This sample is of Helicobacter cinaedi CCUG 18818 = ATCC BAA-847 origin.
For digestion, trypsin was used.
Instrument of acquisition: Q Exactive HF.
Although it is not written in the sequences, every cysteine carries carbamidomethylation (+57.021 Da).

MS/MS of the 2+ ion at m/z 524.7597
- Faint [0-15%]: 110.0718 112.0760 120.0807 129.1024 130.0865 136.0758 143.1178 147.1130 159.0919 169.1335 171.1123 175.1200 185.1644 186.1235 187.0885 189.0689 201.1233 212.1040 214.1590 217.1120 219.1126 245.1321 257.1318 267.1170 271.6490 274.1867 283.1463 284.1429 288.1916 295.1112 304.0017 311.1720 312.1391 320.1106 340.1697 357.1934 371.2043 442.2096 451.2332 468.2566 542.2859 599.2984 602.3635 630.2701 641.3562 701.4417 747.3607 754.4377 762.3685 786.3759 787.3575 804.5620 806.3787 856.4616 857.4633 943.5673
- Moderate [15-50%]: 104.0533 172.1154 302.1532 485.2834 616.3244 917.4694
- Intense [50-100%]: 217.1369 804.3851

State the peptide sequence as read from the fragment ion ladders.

The precursor's neutral mass is 1047.505 Da, given m/z 524.7597 and charge 2+.

With water plus a proton (19.018) as the starting point, the y ladder from the C-terminus reads:
y1 175.1200: +156.1022 = R
y2 274.1867: +99.0667 = V
y4 485.2834: +211.0967 = possibly N + P (order not shown)
y5 616.3244: +131.0410 = M
y6 747.3607: +131.0363 = M
y7 804.3851: +57.0244 = G
y8 917.4694: +113.0843 = L/I
Going from the last y ion to the whole peptide (MH+): 131.04 = M

Beginning at a proton (1.007), read the b ions from the N-terminus:
b2 245.1321: +244.1248 = possibly F + P, or L/I + M (order not shown)
b3 302.1532: +57.0211 = G

These steps get as far as MLGMM(211.0967 Da)VR, leaving the gaps open. L is written for L/I.

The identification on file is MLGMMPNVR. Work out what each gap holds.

- PN: calculated 211.096, observed 211.0967
Calculated mass 1047.503 Da; observed 1047.505 Da.

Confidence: 0.99
Fragment annotation: y1 (175.1200), y2 (274.1867), y4 (485.2834), y5 (616.3244), y6 (747.3607), y7 (804.3851), y8 (917.4694), b2 (245.1321), b3 (302.1532), y3-NH3 (371.2043), y4-NH3 (468.2566), y5-NH3 (599.2984), y7-NH3 (787.3575), b3-H2O (284.1429), a2 (217.1369), internal LG-CO (143.1178), internal LG (171.1123), internal GM (189.0689), internal PN (212.1040), internal PNV (311.1720), internal GMM (320.1106), internal MPNV (442.2096), M immonium (104.0533)